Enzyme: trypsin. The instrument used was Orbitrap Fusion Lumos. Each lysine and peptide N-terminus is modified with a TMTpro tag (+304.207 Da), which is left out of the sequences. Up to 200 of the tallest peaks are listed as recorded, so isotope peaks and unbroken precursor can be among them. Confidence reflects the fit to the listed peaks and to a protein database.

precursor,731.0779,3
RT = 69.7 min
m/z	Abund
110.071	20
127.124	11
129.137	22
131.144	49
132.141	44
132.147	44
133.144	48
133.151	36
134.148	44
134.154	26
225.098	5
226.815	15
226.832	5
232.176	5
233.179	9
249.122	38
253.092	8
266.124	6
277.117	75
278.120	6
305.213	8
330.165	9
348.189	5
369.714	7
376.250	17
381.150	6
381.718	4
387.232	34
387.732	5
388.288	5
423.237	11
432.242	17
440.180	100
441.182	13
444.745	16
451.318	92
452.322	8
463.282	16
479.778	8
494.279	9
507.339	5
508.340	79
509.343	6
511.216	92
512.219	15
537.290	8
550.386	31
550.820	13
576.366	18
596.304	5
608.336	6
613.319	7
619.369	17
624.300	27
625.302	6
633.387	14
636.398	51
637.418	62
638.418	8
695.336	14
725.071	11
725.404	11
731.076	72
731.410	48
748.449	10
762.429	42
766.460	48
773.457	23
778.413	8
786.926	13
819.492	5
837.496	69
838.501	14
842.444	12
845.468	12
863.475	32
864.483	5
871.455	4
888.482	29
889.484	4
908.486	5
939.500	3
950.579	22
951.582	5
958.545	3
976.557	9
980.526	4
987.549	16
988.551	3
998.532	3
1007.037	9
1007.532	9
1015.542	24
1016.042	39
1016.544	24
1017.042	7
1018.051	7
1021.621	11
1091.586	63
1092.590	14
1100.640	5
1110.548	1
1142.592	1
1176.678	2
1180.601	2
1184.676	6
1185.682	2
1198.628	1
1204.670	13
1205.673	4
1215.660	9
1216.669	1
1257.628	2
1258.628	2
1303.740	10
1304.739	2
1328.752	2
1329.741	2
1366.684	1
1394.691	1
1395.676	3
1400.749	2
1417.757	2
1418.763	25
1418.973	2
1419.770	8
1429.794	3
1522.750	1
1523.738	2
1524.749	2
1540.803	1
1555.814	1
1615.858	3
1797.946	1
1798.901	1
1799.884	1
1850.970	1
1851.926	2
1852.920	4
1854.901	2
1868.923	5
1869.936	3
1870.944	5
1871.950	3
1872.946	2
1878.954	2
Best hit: ASLGETIDIVDHQGK (0.99)
Modified residues: only the fixed ones; Intensity explained: 57%; Bond coverage: 14 of 14; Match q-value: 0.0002; Measured neutral mass: 2190.212 Da
Interpreted peaks: 110.071 -> H immonium | 127.124 -> tag reporter | 129.137 -> tag reporter | 131.144 -> tag reporter | 132.141 -> tag reporter | 132.147 -> tag reporter | 133.144 -> tag reporter | 133.151 -> tag reporter | 134.148 -> tag reporter | 134.154 -> tag reporter | 225.098 -> int. DH-28 | 253.092 -> int. DH | 266.124 -> int. HQ | 305.213 -> whole tag | 330.165 -> int. TID | 376.250 -> b1 | 381.150 -> int. DHQ | 387.232 -> y4^2+ | 387.732 -> y4^2+ iso1 | 444.745 -> y5^2+ | 451.318 -> y1 | 452.322 -> y1 iso1 | 463.282 -> b2 | 494.279 -> y6^2+ | 508.340 -> y2 | 509.343 -> y2 iso1 | 550.820 -> y7^2+ | 576.366 -> b3 | 608.336 -> y8^2+ | 619.369 -> y3-17 | 633.387 -> b4 | 636.398 -> y3 | 725.071 -> parent-18^3+ | 725.404 -> parent-18^3+ iso1 | 731.076 -> parent^3+ | 731.410 -> parent^3+ iso1 | 762.429 -> b5 | 773.457 -> y4 | 778.413 -> b12^2+ | 842.444 -> b13^2+ | 845.468 -> b6-18 | 863.475 -> b6 | 864.483 -> b6 iso1 | 871.455 -> y5-17 | 888.482 -> y5 | 889.484 -> y5 iso1 | 908.486 -> y14^2+ | 958.545 -> b7-18 | 976.557 -> b7 | 987.549 -> y6 | 988.551 -> y6 iso1 | 1091.586 -> b8 | 1092.590 -> b8 iso1 | 1100.640 -> y7 | 1176.678 -> a9 | 1198.628 -> y8-17 | 1204.670 -> b9 | 1205.673 -> b9 iso1 | 1215.660 -> y8 | 1216.669 -> y8 iso1 | 1303.740 -> b10 | 1304.739 -> b10 iso1 | 1328.752 -> y9 | 1400.749 -> b11-18 | 1418.763 -> b11 | 1419.770 -> b11 iso1 | 1429.794 -> y10 | 1555.814 -> b12 | 1615.858 -> y12 | 1797.946 -> y14-18